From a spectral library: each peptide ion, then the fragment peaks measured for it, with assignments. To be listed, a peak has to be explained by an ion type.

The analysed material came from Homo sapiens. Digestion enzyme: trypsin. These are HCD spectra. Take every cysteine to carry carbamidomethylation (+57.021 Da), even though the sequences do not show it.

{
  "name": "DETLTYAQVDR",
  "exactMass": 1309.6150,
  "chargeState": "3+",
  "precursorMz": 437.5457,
  "mz": [101.071,102.055,136.075,158.092,175.119,187.144,197.128,200.102,215.138,217.081,237.122,245.076,250.133,265.116,273.118,290.145,328.113,346.124,389.213,441.195,499.263,500.246,517.271,542.242,560.252,588.308,751.374,852.413],
  "intensity": [119,181,999,108,836,268,40,134,218,316,106,305,125,45,48,232,268,151,538,39,52,373,582,143,138,367,57,135],
  "ion": ["imm(Q)","imm(E)","imm(Y)","y1-17","y1","internal TL-28","internal TL-18","internal AQ","internal TL","a2","internal TY-28","b2","y4-18^2+","internal TY","y2-17","y2","b3-18","b3","y3","b4-18","y4-18","y4-17","y4","b5-18","b5","y5","y6","y7"]
}
Chance of being right: 0.99

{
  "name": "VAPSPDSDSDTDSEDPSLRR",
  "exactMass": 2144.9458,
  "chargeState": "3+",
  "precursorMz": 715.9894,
  "mz": [143.117,157.097,171.112,173.127,175.118,185.092,201.122,314.697,480.247,588.282,626.930,628.384,659.282,689.305,790.352,847.849,896.384,939.895,988.416],
  "intensity": [148,327,301,84,167,358,56,407,166,170,175,442,275,216,307,211,999,476,362],
  "ion": ["a2","internal PS-28","b2","internal SL-28","y1","internal PS","internal SL","y5^2+","y8^2+","y10^2+","y17^3+","y5","y18^3+","y12^2+","y14^2+","y15^2+","y16^2+","y17^2+","y18^2+"]
}
Chance of being right: 0.99

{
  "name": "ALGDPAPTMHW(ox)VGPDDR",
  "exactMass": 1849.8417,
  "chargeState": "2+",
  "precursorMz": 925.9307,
  "mz": [141.103,157.134,169.098,175.120,185.129,290.147,329.183,357.179,525.273,559.250,658.315,663.800,747.846,833.872,842.376,860.392,916.922,917.429,991.467,997.454,1128.491,1326.600,1397.625,1494.695],
  "intensity": [59,252,102,443,274,663,376,229,281,607,222,698,999,106,222,348,62,124,158,315,166,588,131,244],
  "ion": ["internal PA-28","a2","internal PA","y1","b2","y2","a4","b4","b6","y5","y6","y11^2+","y13^2+","y15^2+","y7-18","y7","p-18^2+","p-17^2+","b10","y8","y9","y11","y12","y13"]
}
Chance of being right: 0.98

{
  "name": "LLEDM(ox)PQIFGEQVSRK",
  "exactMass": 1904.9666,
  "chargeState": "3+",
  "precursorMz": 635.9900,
  "mz": [120.081,129.102,130.086,147.112,198.122,199.180,215.139,226.118,227.175,243.133,263.068,339.201,374.101,390.244,392.112,402.221,475.752,489.314,596.325,617.370,644.854,645.353,686.370,718.366,743.887,746.413,775.879,786.407,803.433,808.401,808.908,840.400,950.499,1063.587,1288.698],
  "intensity": [147,33,28,30,20,999,36,368,266,36,41,148,220,124,101,41,35,41,50,110,592,620,218,266,61,35,98,55,346,212,242,168,479,220,230],
  "ion": ["imm(F)","y1-18","y1-17","y1","internal PQ-28","a2","internal LE-28","internal PQ","b2","internal LE","internal DM(ox)","internal PQI","internal EDM(ox)-18","y3","internal EDM(ox)","y7^2+","y8^2+","y4","y10^2+","y5","y11^2+","y11^2+ isotope","y12-64^2+","y12^2+","y13-64^2+","y6","y13^2+","y7-17","y7","y14-64^2+","y14-64^2+ isotope","y14^2+","y8","y9","y11"]
}
Chance of being right: 0.90